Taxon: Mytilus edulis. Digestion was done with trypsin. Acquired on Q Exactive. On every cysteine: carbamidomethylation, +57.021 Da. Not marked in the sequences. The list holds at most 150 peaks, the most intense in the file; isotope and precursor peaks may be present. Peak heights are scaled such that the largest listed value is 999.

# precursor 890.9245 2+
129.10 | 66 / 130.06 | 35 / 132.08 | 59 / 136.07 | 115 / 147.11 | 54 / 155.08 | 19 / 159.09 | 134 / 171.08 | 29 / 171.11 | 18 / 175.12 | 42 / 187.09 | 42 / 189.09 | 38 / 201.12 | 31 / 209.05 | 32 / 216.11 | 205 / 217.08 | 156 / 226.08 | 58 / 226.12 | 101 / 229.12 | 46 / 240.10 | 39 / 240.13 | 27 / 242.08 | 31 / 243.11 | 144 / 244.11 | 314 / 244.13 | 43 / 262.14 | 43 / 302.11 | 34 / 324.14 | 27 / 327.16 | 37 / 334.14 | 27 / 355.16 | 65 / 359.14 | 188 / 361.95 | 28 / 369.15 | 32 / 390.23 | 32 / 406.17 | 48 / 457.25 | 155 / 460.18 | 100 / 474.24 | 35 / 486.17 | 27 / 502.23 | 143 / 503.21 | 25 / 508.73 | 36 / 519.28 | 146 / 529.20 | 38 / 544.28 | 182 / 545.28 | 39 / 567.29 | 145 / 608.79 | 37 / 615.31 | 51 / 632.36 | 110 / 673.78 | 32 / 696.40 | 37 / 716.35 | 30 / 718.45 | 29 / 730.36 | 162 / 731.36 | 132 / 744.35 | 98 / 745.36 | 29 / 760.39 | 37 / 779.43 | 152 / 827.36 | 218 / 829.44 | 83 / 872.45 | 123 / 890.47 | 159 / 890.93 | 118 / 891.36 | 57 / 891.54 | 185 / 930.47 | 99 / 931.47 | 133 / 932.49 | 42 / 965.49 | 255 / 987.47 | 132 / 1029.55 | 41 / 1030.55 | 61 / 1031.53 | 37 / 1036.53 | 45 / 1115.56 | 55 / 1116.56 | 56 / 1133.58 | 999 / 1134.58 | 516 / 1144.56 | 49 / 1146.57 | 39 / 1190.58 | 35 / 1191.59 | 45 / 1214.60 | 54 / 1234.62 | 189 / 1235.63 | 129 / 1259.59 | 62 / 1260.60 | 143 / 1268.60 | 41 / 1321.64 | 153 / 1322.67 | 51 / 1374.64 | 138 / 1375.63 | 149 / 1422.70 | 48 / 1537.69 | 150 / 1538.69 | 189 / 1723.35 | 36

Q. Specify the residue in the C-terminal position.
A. It is lysine (K).

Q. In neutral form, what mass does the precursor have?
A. The expression (m/z − 1.00728) × 2 evaluates to 1779.834 Da.

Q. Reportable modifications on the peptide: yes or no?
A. Nope.

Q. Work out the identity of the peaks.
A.
147.11,y1
262.14,y2
390.23,y3
519.28,y4
632.36,y5
779.43,y6
965.49,y8
1036.53,y9
1133.58,y10
567.29,y10^2
1234.62,y11
1321.64,y12
1422.70,y13
244.11,b2
359.14,b3
460.18,b4
129.10,y1-H2O
244.13,y2-H2O
474.24,y8-H2O^2
1115.56,y10-H2O
1116.56,y10-NH3
529.20,b5-H2O
216.11,a2
171.08,int TS-H2O
189.09,int TS
217.08,int DT
226.12,int PAG
302.11,int WD
327.16,int TPAG
334.14,int GEF
355.16,int PAGE
502.23,int PAGEF
615.31,int PAGEFI
159.09,immonium W
1134.58,y10+i
1235.63,y11+i

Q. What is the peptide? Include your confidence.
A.
- GWDTSTPAGEFIEKDK | 99%

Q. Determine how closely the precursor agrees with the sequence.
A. +1.6 ppm, based on a calculated m/z of 890.9230.

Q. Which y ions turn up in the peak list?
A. y1, y2, y3, y4, y5, y6, y8, y9, y10, y11, y12 and y13.